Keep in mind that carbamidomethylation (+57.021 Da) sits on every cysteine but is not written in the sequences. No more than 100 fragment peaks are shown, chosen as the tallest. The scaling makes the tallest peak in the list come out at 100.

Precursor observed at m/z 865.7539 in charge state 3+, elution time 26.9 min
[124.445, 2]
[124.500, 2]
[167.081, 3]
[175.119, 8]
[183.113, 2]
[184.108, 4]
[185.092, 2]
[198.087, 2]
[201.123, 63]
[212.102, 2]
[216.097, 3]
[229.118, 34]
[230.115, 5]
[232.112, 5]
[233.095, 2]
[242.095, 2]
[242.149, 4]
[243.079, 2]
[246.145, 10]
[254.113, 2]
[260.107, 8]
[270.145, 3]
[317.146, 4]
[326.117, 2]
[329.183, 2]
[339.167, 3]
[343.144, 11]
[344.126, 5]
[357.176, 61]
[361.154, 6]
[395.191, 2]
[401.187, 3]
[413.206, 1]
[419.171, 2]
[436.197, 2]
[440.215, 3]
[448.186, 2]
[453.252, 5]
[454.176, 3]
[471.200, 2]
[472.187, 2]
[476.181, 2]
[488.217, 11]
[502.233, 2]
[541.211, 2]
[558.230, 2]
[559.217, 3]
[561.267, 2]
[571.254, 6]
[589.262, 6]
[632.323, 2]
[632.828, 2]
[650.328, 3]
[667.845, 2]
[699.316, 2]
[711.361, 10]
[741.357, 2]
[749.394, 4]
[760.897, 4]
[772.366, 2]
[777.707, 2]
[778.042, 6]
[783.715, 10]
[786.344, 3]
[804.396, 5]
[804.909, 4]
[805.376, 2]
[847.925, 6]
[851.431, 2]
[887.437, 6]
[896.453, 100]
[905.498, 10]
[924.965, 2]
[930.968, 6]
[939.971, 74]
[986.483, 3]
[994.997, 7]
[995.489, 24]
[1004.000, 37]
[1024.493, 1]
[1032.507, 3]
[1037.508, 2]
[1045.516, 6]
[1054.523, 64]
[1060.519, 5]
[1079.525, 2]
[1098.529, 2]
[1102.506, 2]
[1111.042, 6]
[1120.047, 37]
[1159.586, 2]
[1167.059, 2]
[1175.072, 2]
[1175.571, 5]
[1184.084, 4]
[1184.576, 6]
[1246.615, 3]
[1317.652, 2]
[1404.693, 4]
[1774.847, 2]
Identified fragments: 175.12 = y1+ +R, 436.20 = y3+ +TC, 650.33 = y5+ +TI, 749.39 = y6+ +V, 905.50 = y7+ +R, 453.25 = y7++, 632.32 = y11++, 667.85 = y12++ +A, 711.36 = y13++ +S, 760.90 = y14++ +V, 847.93 = y16++ +SS, 896.45 = y17++ +P, 939.97 = y18++ +S, 1004.00 = y19++ +Q, 1054.52 = y20++ +T, 1120.05 = y21++ +M, 229.12 = b2+ +DI, 357.18 = b3+ +Q, 488.22 = b4+ +M, 589.26 = b5+ +T, 419.17 = y3-NH3+, 1060.52 = y9-NH3+, 1159.59 = y10-NH3+, 1246.62 = y11-NH3+, 1317.65 = y12-NH3+, 1404.69 = y13-NH3+, 930.97 = y18-H2O++, 995.00 = y19-H2O++, 995.49 = y19-NH3++, 1045.52 = y20-H2O++, 1111.04 = y21-H2O++, 1175.07 = y22-H2O++, 339.17 = b3-H2O+, 571.25 = b5-H2O+, 699.32 = b6-H2O+, 786.34 = b7-H2O+, 201.12 = a2+, 329.18 = a3+, 561.27 = a5+, 167.08 = internal SP-H2O, 185.09 = internal SP, 198.09 = internal QS-H2O, 212.10 = internal TQ-H2O, 216.10 = internal QS, 230.12 = internal TQ, 232.11 = internal QM-CO, 233.10 = internal MT, 242.15 = internal IQ, 260.11 = internal QM, 317.15 = internal TQS, 343.14 = internal QMT-H2O, 361.15 = internal QMT, 448.19 = internal MTQS, 632.83 = y11++ isotope
Interpretation: DIQMTQSPSSVSASVGDRVTITCR 99%
Elemental formula: C104H179N33O40S2; Precursor error: -1.1 ppm; Matched intensity: 84%; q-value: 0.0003; Order not shown by the fragments: D1-I2, S14-D17, T20-I21, T22-C23

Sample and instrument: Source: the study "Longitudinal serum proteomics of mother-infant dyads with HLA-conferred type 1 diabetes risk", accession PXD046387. The sample analysed here came from Homo sapiens. Sample details: material: serum; clinical group: HLA-conferred type 1 diabetes risk; time: time of delivery. The protease here was trypsin. Peptides were fragmented with HCD and the spectra were recorded on Q Exactive HF.